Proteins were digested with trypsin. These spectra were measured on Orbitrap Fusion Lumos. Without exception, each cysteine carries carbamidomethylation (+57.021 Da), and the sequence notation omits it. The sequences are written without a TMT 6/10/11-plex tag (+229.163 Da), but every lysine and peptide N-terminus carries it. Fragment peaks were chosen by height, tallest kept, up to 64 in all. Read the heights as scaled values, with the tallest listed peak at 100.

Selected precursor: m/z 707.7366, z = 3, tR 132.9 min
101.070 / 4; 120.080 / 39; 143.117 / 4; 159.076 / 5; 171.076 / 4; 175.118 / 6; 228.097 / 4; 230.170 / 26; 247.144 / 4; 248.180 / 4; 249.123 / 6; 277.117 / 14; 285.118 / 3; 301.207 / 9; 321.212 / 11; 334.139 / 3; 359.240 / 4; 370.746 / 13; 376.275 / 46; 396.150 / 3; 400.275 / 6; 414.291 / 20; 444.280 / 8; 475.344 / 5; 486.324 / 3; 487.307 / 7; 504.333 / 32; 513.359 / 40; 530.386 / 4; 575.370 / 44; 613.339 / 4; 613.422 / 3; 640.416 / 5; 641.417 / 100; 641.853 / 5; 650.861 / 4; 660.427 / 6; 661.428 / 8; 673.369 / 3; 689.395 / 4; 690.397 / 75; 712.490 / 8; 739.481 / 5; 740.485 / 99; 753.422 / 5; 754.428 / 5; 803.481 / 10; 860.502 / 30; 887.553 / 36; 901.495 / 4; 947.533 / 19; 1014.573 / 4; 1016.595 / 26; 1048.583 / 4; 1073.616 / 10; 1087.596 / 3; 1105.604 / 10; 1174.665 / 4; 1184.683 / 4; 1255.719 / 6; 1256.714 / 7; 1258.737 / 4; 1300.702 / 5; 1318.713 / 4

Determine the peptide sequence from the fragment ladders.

From precursor m/z 707.7366 and charge 3+, the neutral mass comes to 2120.188 Da.

y ions: C-terminus first, starting mass water plus a proton (19.018):
y1 376.275: +357.257 = K(+229.16)
y2 504.333: +128.058 = Q
y3 575.370: +71.037 = A
y4 690.397: +115.027 = D
y5 803.481: +113.084 = L/I
y6 860.502: +57.021 = G
y7 947.533: +87.031 = S
y8 1048.583: +101.050 = T
y9 1105.604: +57.021 = G
Spacing between the final y ion and MH+: 1015.59 = a stretch that the mass alone does not identify

The b-ion series, read from the N-terminus, with a start of 1.007 (one proton):
b1 301.207: +300.200 = A with the terminal +229.16
b2 414.291: +113.084 = L/I
b3 513.359: +99.068 = V
b4 641.417: +128.058 = Q
b5 740.485: +99.068 = V
b6 887.553: +147.068 = F
b7 1016.595: +129.042 = E
b8 1073.616: +57.021 = G
b9 1174.665: +101.049 = T
b11 1318.713: +144.048 = possibly G + S

Spectrum assigned to AIVQVFEGTSGIDAQK (calc. 2120.188 Da). The mass differences alone cannot distinguish L from I.

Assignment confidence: very high, 99%
Ion assignments: [(376.275, "y1"), (504.333, "y2"), (575.370, "y3"), (690.397, "y4"), (803.481, "y5"), (860.502, "y6"), (947.533, "y7"), (1048.583, "y8"), (1105.604, "y9"), (301.207, "b1"), (414.291, "b2"), (513.359, "b3"), (641.417, "b4"), (740.485, "b5"), (887.553, "b6"), (1016.595, "b7"), (1073.616, "b8"), (1174.665, "b9"), (1318.713, "b11"), (486.324, "y2-H2O"), (487.307, "y2-NH3"), (673.369, "y4-NH3"), (1087.596, "y9-H2O"), (1300.702, "b11-H2O"), (613.422, "a4"), (712.490, "a5"), (159.076, "internal GT"), (247.144, "internal VF"), (249.123, "internal FE-CO"), (277.117, "internal FE"), (334.139, "internal FEG"), (101.070, "Q immonium"), (120.080, "F immonium"), (230.170, "cleaved tag")]